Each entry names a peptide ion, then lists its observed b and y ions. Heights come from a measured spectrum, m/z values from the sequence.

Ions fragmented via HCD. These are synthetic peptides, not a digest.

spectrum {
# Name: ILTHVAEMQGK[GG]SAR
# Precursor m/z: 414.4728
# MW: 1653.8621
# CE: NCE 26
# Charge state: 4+
<peak mz="514.600" i="100"/> [y13^3], <peak mz="632.347" i="88"/> [y5], <peak mz="476.905" i="83"/> [y12^3], <peak mz="333.188" i="68"/> [y3], <peak mz="443.223" i="29"/> [y11^3],
<peak mz="575.326" i="26"/> [y4], <peak mz="316.677" i="20"/> [y5^2], <peak mz="446.227" i="18"/> [y7^2], <peak mz="546.267" i="17"/> [y9^2], <peak mz="664.330" i="16"/> [y11^2],
<peak mz="760.406" i="16"/> [y6], <peak mz="288.167" i="14"/> [y4^2], <peak mz="764.430" i="14"/> [b7], <peak mz="227.175" i="13"/> [b2], <peak mz="595.801" i="13"/> [y10^2],
<peak mz="246.156" i="11"/> [y2], <peak mz="175.119" i="10"/> [y1], <peak mz="465.282" i="9"/> [b4], <peak mz="714.854" i="7"/> [y12^2], <peak mz="380.707" i="6"/> [y6^2],
<peak mz="470.578" i="6"/> [b12^3], <peak mz="510.748" i="5"/> [y8^2], <peak mz="382.719" i="4"/> [b7^2], <peak mz="891.447" i="4"/> [y7], <peak mz="282.679" i="3"/> [b5^2],
<peak mz="494.257" i="3"/> [b13^3], <peak mz="895.471" i="3"/> [b8], <peak mz="233.145" i="2"/> [b4^2], <peak mz="448.239" i="2"/> [b8^2], <peak mz="540.779" i="2"/> [b10^2],
<peak mz="635.388" i="2"/> [b6], <peak mz="1091.526" i="2"/> [y9], <peak mz="1020.489" i="1"/> [y8]
}

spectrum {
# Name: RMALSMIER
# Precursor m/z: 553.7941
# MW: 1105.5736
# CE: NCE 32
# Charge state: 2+
<peak mz="175.119" i="100"/> [y1], <peak mz="932.469" i="63"/> [b8], <peak mz="950.480" i="51"/> [y8], <peak mz="690.343" i="43"/> [b6], <peak mz="819.439" i="29"/> [y7],
<peak mz="803.427" i="28"/> [b7], <peak mz="559.302" i="12"/> [b5], <peak mz="748.402" i="11"/> [y6], <peak mz="635.318" i="10"/> [y5], <peak mz="472.270" i="5"/> [b4],
<peak mz="288.149" i="4"/> [b2], <peak mz="304.162" i="4"/> [y2], <peak mz="548.286" i="4"/> [y4], <peak mz="359.186" i="3"/> [b3], <peak mz="417.246" i="2"/> [y3]
}

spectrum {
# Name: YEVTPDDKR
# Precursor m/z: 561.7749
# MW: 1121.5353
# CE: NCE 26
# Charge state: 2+
<peak mz="293.113" i="100"/> [b2], <peak mz="630.321" i="84"/> [y5], <peak mz="830.437" i="84"/> [y7], <peak mz="731.368" i="63"/> [y6], <peak mz="303.214" i="30"/> [y2],
<peak mz="493.229" i="25"/> [b4], <peak mz="392.182" i="23"/> [b3], <peak mz="415.722" i="18"/> [y7^2], <peak mz="480.243" i="11"/> [y8^2], <peak mz="820.336" i="11"/> [b7],
<peak mz="959.479" i="10"/> [y8]
}

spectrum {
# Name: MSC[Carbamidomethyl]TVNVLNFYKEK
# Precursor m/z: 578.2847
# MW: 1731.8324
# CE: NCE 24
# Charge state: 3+
<peak mz="801.403" i="100"/> [y13^2], <peak mz="757.887" i="56"/> [y12^2], <peak mz="677.872" i="21"/> [y11^2], <peak mz="828.425" i="20"/> [y6], <peak mz="219.080" i="14"/> [b2],
<peak mz="577.814" i="14"/> [y9^2], <peak mz="627.348" i="10"/> [y10^2], <peak mz="941.509" i="9"/> [y7], <peak mz="693.269" i="6"/> [b6], <peak mz="714.382" i="6"/> [y5],
<peak mz="567.314" i="5"/> [y4], <peak mz="1154.620" i="5"/> [y9], <peak mz="471.258" i="4"/> [y7^2], <peak mz="404.250" i="3"/> [y3], <peak mz="147.113" i="2"/> [y1],
<peak mz="276.155" i="2"/> [y2], <peak mz="379.110" i="2"/> [b3], <peak mz="414.716" i="2"/> [y6^2], <peak mz="520.792" i="2"/> [y8^2], <peak mz="1040.578" i="2"/> [y8]
}

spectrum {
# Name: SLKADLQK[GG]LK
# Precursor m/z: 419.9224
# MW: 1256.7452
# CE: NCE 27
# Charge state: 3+
<peak mz="502.335" i="100"/> [y3], <peak mz="515.282" i="97"/> [b5], <peak mz="260.197" i="51"/> [y2], <peak mz="529.322" i="43"/> [y8^2], <peak mz="628.366" i="38"/> [b6],
<peak mz="147.113" i="32"/> [y1], <peak mz="630.393" i="30"/> [y4], <peak mz="201.123" i="27"/> [b2], <peak mz="556.327" i="17"/> [b9^2], <peak mz="258.145" i="16"/> [b5^2],
<peak mz="400.255" i="14"/> [b4], <peak mz="585.864" i="11"/> [y9^2], <peak mz="756.425" i="8"/> [b7], <peak mz="499.785" i="7"/> [b8^2], <peak mz="315.700" i="6"/> [y4^2]
}

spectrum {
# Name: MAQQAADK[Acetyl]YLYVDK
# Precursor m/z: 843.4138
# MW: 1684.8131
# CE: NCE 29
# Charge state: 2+
<peak mz="1156.589" i="100"/> [y9], <peak mz="1227.626" i="97"/> [y10], <peak mz="524.271" i="78"/> [y4], <peak mz="262.140" i="59"/> [y2], <peak mz="1085.551" i="54"/> [y8],
<peak mz="331.143" i="52"/> [b3], <peak mz="361.208" i="45"/> [y3], <peak mz="800.419" i="41"/> [y6], <peak mz="637.356" i="38"/> [y5], <peak mz="1355.684" i="35"/> [y11],
<peak mz="970.524" i="29"/> [y7], <peak mz="203.085" i="25"/> [b2], <peak mz="530.239" i="24"/> [b5], <peak mz="459.202" i="21"/> [b4], <peak mz="147.113" i="15"/> [y1],
<peak mz="601.276" i="7"/> [b6], <peak mz="742.375" i="6"/> [y12^2], <peak mz="886.409" i="6"/> [b8], <peak mz="1049.472" i="6"/> [b9], <peak mz="716.303" i="5"/> [b7],
<peak mz="1162.556" i="5"/> [b10], <peak mz="678.346" i="4"/> [y11^2], <peak mz="614.316" i="3"/> [y10^2], <peak mz="1483.743" i="3"/> [y12], <peak mz="578.798" i="2"/> [y9^2],
<peak mz="543.279" i="1"/> [y8^2], <peak mz="1325.620" i="1"/> [b11], <peak mz="1554.780" i="1"/> [y13]
}

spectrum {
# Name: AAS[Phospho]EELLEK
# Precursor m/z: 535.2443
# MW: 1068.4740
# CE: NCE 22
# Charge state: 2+
<peak mz="927.407" i="100"/> [y7], <peak mz="143.081" i="53"/> [b2], <peak mz="499.726" i="28"/> [y8^2], <peak mz="276.155" i="27"/> [y2], <peak mz="631.366" i="26"/> [y5],
<peak mz="147.113" i="24"/> [y1], <peak mz="760.409" i="24"/> [y6], <peak mz="389.239" i="21"/> [y3], <peak mz="502.324" i="16"/> [y4], <peak mz="310.080" i="12"/> [b3],
<peak mz="568.165" i="8"/> [b5], <peak mz="998.444" i="6"/> [y8], <peak mz="681.249" i="5"/> [b6], <peak mz="794.333" i="5"/> [b7], <peak mz="923.376" i="4"/> [b8],
<peak mz="464.207" i="3"/> [y7^2]
}

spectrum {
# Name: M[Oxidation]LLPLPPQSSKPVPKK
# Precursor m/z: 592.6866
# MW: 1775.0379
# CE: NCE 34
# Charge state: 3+
<peak mz="596.856" i="100"/> [y11^2], <peak mz="261.127" i="30"/> [b2], <peak mz="374.211" i="29"/> [b3], <peak mz="372.261" i="12"/> [y3], <peak mz="548.330" i="11"/> [y10^2],
<peak mz="1192.705" i="8"/> [y11], <peak mz="1095.652" i="7"/> [y10], <peak mz="701.924" i="5"/> [y13^2], <peak mz="147.113" i="4"/> [y1], <peak mz="568.382" i="4"/> [y5],
<peak mz="758.466" i="3"/> [y14^2], <peak mz="870.541" i="3"/> [y8], <peak mz="653.398" i="2"/> [y12^2], <peak mz="275.208" i="1"/> [y2], <peak mz="499.803" i="1"/> [y9^2],
<peak mz="998.599" i="1"/> [y9]
}

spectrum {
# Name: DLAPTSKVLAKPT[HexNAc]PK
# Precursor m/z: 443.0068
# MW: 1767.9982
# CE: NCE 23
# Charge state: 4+
<peak mz="514.303" i="100"/> [y13^3], <peak mz="490.624" i="48"/> [y12^3], <peak mz="229.118" i="35"/> [b2], <peak mz="686.906" i="8"/> [y11^2], <peak mz="300.155" i="7"/> [b3],
<peak mz="645.345" i="5"/> [y4], <peak mz="244.166" i="4"/> [y2], <peak mz="463.271" i="3"/> [b9^2], <peak mz="735.432" i="2"/> [y12^2], <peak mz="147.113" i="1"/> [y1],
<peak mz="323.176" i="1"/> [y4^2], <peak mz="424.590" i="1"/> [y10^3], <peak mz="458.273" i="1"/> [y11^3], <peak mz="551.998" i="1"/> [y14^3]
}

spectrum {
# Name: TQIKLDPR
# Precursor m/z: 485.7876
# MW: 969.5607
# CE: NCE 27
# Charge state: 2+
<peak mz="272.172" i="100"/> [y2], <peak mz="699.404" i="49"/> [b6], <peak mz="230.114" i="13"/> [b2], <peak mz="343.198" i="5"/> [b3], <peak mz="741.462" i="5"/> [y6],
<peak mz="175.119" i="3"/> [y1], <peak mz="584.377" i="3"/> [b5], <peak mz="628.378" i="3"/> [y5], <peak mz="471.293" i="2"/> [b4], <peak mz="500.283" i="1"/> [y4]
}

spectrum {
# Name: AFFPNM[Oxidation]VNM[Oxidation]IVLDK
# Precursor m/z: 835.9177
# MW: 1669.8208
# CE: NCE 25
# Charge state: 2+
<peak mz="653.331" i="100"/> [y11^2], <peak mz="726.865" i="53"/> [y12^2], <peak mz="1305.654" i="17"/> [y11], <peak mz="219.113" i="15"/> [b2], <peak mz="375.224" i="11"/> [y3],
<peak mz="262.140" i="7"/> [y2], <peak mz="366.181" i="6"/> [b3], <peak mz="848.455" i="6"/> [y7], <peak mz="147.113" i="5"/> [y1], <peak mz="474.292" i="5"/> [y4],
<peak mz="947.523" i="5"/> [y8], <peak mz="1296.612" i="2"/> [b11], <peak mz="604.804" i="1"/> [y10^2], <peak mz="823.381" i="1"/> [b7], <peak mz="1094.558" i="1"/> [y9],
<peak mz="1197.543" i="1"/> [b10], <peak mz="1208.601" i="1"/> [y10]
}

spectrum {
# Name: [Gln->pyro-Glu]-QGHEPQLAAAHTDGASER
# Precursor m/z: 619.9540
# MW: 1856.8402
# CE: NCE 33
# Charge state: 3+
<peak mz="306.120" i="100"/> [b3], <peak mz="435.162" i="85"/> [b4], <peak mz="712.350" i="71"/> [y14^2], <peak mz="735.327" i="59"/> [y7], <peak mz="519.252" i="44"/> [y5],
<peak mz="872.386" i="30"/> [y8], <peak mz="634.279" i="28"/> [y6], <peak mz="436.696" i="27"/> [y8^2], <peak mz="660.274" i="20"/> [b6], <peak mz="1085.497" i="19"/> [y11],
<peak mz="943.423" i="18"/> [y9], <peak mz="1014.460" i="17"/> [y10], <peak mz="175.119" i="13"/> [y1], <peak mz="773.358" i="13"/> [b7], <peak mz="844.395" i="13"/> [b8],
<peak mz="599.794" i="12"/> [y12^2], <peak mz="915.432" i="12"/> [b9], <peak mz="986.469" i="12"/> [b10], <peak mz="1198.581" i="11"/> [y12], <peak mz="543.252" i="10"/> [y11^2],
<peak mz="387.182" i="8"/> [b7^2], <peak mz="422.701" i="7"/> [b8^2], <peak mz="663.823" i="7"/> [y13^2], <peak mz="507.734" i="6"/> [y10^2], <peak mz="472.215" i="5"/> [y9^2],
<peak mz="845.401" i="5"/> [y16^2], <peak mz="330.640" i="4"/> [b6^2], <peak mz="532.215" i="4"/> [b5], <peak mz="562.268" i="4"/> [b11^2], <peak mz="391.194" i="3"/> [y3],
<peak mz="612.791" i="3"/> [b12^2], <peak mz="670.305" i="3"/> [b13^2], <peak mz="776.871" i="3"/> [y15^2], <peak mz="458.220" i="2"/> [b9^2], <peak mz="462.231" i="2"/> [y4],
<peak mz="698.816" i="2"/> [b14^2], <peak mz="1326.640" i="1"/> [y13]
}

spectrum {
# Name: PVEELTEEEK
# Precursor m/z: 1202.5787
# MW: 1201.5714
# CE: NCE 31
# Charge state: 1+
<peak mz="455.214" i="100"/> [b4], <peak mz="635.288" i="54"/> [y5], <peak mz="326.171" i="46"/> [b3], <peak mz="568.298" i="44"/> [b5], <peak mz="748.372" i="29"/> [y6],
<peak mz="534.241" i="26"/> [y4], <peak mz="927.431" i="26"/> [b8], <peak mz="669.345" i="23"/> [b6], <peak mz="798.388" i="23"/> [b7], <peak mz="197.128" i="22"/> [b2],
<peak mz="1006.458" i="19"/> [y8], <peak mz="877.415" i="18"/> [y7], <peak mz="1056.473" i="15"/> [b9], <peak mz="405.198" i="10"/> [y3], <peak mz="276.155" i="9"/> [y2],
<peak mz="1105.526" i="6"/> [y9], <peak mz="147.113" i="3"/> [y1]
}